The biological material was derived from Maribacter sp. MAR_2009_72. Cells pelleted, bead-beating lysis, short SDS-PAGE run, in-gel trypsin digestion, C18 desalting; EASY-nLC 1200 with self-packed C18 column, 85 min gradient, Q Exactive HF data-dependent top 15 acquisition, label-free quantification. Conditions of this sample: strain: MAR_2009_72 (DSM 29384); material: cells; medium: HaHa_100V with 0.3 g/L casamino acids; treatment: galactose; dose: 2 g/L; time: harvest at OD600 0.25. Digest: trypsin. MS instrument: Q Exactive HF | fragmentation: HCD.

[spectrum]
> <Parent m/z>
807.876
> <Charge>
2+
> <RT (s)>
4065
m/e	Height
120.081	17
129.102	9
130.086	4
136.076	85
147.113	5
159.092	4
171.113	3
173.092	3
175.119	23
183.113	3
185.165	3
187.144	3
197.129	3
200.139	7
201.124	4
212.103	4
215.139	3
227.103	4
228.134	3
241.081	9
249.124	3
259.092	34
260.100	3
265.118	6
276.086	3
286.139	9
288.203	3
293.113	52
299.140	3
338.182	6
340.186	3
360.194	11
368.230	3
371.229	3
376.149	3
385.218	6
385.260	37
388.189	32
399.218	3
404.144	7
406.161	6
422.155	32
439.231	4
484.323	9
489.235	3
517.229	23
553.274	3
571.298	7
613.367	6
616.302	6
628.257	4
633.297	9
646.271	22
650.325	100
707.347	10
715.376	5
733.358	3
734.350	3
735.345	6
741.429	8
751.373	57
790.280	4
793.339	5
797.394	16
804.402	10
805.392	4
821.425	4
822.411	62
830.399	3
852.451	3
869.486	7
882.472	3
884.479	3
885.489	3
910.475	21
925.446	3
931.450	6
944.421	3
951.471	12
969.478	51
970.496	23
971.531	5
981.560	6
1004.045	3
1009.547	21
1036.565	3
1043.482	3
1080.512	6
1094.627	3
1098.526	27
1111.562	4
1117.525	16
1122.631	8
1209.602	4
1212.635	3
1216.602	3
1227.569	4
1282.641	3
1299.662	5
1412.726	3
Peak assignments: 175.12 y1+ | 338.18 y2+ | 439.23 y3+ | 553.27 y4+ | 650.33 y5+ | 751.37 y6+ | 822.41 y7+ | 969.48 y8+ | 1098.53 y9+ | 1227.57 y10+ | 388.19 b3+ | 517.23 b4+ | 646.27 b5+ | 793.34 b6+ | 633.30 y5-NH3+ | 733.36 y6-H2O+ | 734.35 y6-NH3+ | 804.40 y7-H2O+ | 951.47 y8-H2O+ | 1080.51 y9-H2O+ | 628.26 b5-H2O+ | 197.13 a2+ | 360.19 a3+ | 489.24 a4+ | 173.09 int(AT) | 212.10 int(PN) | 241.08 int(EE-H2O) | 259.09 int(EE) | 265.12 int(TY) | 293.11 int(YE) | 404.14 int(YEE-H2O) | 406.16 int(EEF) | 422.16 int(YEE) | 120.08 F immonium | 136.08 Y immonium
Rank 1: (pyro)-QLYEEFATPNTYR (very strong, 99%)
Modified residues: cyclisation to pyroglutamate on the N-terminus
Monoisotopic mass: 1613.7362 Da
Share of listed intensity explained: 66%
Bonds covered: 10 of 12
Probably co-isolated: RLDWPELVLSNQTQQEVPLR, charge 3, m/z 807.77; its peaks: 288.20 y2+ | 385.22 b3+ | 484.32 y4+ | 571.30 b4+ | 613.37 y5+ | 741.43 y6+ | 797.39 b6+ | 869.49 y7+ | 910.48 b7+ | 1009.55 b8+ | 1122.63 b9+ | 1212.64 y10+ | 1299.66 y11+